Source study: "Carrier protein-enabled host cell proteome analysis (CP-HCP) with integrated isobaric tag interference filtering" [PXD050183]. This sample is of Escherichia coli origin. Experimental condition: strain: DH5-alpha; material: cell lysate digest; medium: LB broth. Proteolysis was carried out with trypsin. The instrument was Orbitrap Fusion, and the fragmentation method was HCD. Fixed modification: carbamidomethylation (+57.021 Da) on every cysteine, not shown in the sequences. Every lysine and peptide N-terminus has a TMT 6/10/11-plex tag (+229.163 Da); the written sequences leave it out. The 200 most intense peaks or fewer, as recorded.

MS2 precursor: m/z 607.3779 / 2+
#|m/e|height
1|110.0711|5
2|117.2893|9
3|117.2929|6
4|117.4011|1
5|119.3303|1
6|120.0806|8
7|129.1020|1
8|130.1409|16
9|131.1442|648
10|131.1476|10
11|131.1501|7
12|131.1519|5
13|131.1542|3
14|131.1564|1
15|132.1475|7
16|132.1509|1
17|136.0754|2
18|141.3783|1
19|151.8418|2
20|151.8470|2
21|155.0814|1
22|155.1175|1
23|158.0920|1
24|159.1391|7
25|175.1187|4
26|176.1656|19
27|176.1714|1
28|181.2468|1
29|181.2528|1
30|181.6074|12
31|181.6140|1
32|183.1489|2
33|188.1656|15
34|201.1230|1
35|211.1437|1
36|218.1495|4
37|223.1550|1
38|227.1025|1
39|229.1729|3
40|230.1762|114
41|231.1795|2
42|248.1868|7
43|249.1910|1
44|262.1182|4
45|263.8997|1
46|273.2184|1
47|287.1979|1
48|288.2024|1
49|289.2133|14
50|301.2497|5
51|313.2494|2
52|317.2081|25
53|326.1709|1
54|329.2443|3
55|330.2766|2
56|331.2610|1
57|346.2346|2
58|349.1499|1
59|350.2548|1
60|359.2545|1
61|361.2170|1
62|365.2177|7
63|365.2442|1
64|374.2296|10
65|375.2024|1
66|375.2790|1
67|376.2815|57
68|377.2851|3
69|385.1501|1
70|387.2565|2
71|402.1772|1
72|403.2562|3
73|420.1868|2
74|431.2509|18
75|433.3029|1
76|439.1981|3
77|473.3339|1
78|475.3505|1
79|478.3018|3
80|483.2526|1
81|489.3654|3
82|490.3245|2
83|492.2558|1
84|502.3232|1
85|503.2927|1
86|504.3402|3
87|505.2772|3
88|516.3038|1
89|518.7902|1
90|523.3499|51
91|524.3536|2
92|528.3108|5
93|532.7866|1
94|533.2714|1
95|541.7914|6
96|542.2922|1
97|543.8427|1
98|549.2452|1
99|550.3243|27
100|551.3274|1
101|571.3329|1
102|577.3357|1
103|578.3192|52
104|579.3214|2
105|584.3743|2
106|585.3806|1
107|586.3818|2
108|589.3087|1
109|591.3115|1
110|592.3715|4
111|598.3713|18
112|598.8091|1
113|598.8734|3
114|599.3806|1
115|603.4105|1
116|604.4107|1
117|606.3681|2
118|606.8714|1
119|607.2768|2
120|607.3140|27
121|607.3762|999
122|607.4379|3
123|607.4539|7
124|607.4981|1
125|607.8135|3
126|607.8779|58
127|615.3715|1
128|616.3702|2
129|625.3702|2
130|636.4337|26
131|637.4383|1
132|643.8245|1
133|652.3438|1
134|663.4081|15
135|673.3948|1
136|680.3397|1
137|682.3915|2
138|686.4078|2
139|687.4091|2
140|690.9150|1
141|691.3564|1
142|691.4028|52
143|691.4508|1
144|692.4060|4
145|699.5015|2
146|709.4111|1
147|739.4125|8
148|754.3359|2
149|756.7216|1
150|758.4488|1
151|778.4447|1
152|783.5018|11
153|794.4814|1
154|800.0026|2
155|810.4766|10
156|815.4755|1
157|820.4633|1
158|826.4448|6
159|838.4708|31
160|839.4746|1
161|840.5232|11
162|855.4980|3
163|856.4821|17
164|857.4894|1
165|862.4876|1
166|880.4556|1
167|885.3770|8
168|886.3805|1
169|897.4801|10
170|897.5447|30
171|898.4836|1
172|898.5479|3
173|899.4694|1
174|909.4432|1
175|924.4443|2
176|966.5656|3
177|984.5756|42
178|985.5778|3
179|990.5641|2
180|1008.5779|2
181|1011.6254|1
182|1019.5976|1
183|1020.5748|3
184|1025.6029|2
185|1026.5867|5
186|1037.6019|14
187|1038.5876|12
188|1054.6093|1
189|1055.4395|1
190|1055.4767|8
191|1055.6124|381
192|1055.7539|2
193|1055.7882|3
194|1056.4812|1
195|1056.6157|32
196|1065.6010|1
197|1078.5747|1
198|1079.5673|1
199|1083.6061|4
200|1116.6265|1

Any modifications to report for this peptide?
No reportable modification.

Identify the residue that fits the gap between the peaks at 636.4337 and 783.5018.
The residue mass of phenylalanine (F) is 147.0684, which matches the gap of 147.0681.

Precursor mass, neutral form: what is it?
By the relation M = (m/z − 1.00728) × 2, M is 1212.741 Da.

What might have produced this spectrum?
SGGFLFK, confident

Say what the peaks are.
y1 376.28
y2 523.35
y3 636.43
y4 783.50
y5 840.52
y6 897.54
b1 317.21
b2 374.23
b3 431.25
b4 578.32
b5 691.40
b6 838.47
y1-NH3 359.25
b5-H2O 673.39
b6-H2O 820.46
a1 289.21
a2 346.23
a3 403.26
a4 550.32
a5 663.41
a6 810.48
precursor-H2O++ 598.37
precursor++ 607.38
imm F 120.08
tag reporter 130.14
tag reporter 131.14
tag reporter 131.15
tag reporter 131.15
tag reporter 131.15
y1 isotope 377.29
y2 isotope 524.35
a4 isotope 551.33
b4 isotope 579.32
precursor-H2O++ isotope 598.87
precursor-H2O++ 2nd isotope 599.38
y3 isotope 637.44
b5 isotope 692.41
b6 isotope 839.47
y6 isotope 898.55

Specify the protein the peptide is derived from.
PTS system glucose-specific EIICB component (ptsG, P69788), residues 251 to 257.

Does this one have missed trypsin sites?
Missed sites: 0.